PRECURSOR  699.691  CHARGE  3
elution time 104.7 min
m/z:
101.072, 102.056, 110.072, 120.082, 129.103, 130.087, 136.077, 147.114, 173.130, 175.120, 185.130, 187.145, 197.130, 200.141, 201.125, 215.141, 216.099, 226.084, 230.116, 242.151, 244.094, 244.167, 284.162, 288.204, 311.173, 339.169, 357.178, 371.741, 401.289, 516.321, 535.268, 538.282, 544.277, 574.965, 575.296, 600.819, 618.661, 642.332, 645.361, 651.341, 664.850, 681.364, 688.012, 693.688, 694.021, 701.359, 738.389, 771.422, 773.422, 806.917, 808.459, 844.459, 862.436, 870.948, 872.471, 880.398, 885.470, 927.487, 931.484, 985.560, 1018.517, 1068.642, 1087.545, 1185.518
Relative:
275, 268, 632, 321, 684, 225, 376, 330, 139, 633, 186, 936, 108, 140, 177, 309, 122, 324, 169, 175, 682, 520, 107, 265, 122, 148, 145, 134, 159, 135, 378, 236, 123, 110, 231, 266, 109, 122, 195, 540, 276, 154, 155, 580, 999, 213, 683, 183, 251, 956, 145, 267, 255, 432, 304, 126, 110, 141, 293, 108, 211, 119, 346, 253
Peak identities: [(101.072, "immonium Q"), (102.056, "a1"), (110.072, "immonium H"), (120.082, "immonium F"), (175.120, "y1"), (216.099, "a2"), (226.084, "b2-H2O"), (242.151, "IQ internal"), (244.094, "b2"), (339.169, "b3-H2O"), (357.178, "b3"), (371.741, "y6^2"), (600.819, "y10^2"), (618.661, "y15^3"), (664.850, "y11^2"), (693.688, "prec-H2O^3"), (694.021, "prec-NH3^3"), (738.389, "y12^2"), (806.917, "y13^2"), (862.436, "y14-NH3^2"), (870.948, "y14^2"), (880.398, "b7-NH3"), (927.487, "y15^2")]
Best candidate: ENIQHFQAEEEANLLRR
Estimated probability: 99%
Calculated monoisotopic mass: 2096.0399 Da | Bonds covered: 8 of 16 | Protein: Serine/threonine-protein kinase TAO1 (TAOK1, Q7L7X3) | Residues: 590-606 | Organism: Homo sapiens | Order taken from the database: E1-N2, A8-E11, A12-R16

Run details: Sample origin: Homo sapiens. Recorded for this sample: material: cell line; strain: IOSE397. Peptides were generated by digestion with trypsin. The peptide ions were fragmented by HCD.